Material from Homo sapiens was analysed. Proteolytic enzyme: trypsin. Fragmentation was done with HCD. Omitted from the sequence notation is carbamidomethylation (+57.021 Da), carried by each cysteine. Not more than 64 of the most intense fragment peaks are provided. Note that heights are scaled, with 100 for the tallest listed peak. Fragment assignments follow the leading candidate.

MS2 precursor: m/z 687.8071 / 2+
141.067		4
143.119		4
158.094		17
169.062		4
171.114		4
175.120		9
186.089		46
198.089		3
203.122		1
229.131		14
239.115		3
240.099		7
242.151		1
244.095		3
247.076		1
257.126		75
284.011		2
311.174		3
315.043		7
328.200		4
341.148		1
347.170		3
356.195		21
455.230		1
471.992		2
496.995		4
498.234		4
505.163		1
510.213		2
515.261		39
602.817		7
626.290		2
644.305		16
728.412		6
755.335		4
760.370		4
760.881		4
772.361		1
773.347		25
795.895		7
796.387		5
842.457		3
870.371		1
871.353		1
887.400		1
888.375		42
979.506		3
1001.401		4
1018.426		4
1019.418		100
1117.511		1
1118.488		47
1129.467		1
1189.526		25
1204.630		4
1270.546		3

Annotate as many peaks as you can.
143.119: int AV-CO, 158.094: a2, 169.062: b2-NH3, 171.114: int AV, 175.120: y1, 186.089: b2, 229.131: a3, 239.115: b3-H2O, 240.099: b3-NH3, 242.151: int AAV, 244.095: int AGD, 247.076: int MD, 257.126: b3, 328.200: a4, 341.148: int PAGD, 347.170: y3, 356.195: b4, 498.234: y5-NH3, 505.163: int MDQ[Deamidated]E, 510.213: y9++, 515.261: y5, 626.290: y6-H2O, 644.305: y6, 755.335: y7-H2O, 773.347: y7, 870.371: y8-H2O, 871.353: y8-NH3, 888.375: y8, 1001.401: y9-H2O, 1019.418: y9, 1118.488: y10, 1189.526: y11

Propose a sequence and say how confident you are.
NAAVMDQ[Deamidated]EPAGDR - 0.99

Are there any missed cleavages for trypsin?
Missed sites: 0.

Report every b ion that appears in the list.
b2, b3 and b4.

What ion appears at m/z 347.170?
m/z 347.170 is labelled y3, which refers to the last 3 residues (GDR), charge 1+.

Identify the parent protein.
Killer cell immunoglobulin-like receptor 2DL5A (KIR2DL5A, Q8N109), residues 269 to 281; the same sequence is also encoded elsewhere (other genes: 2).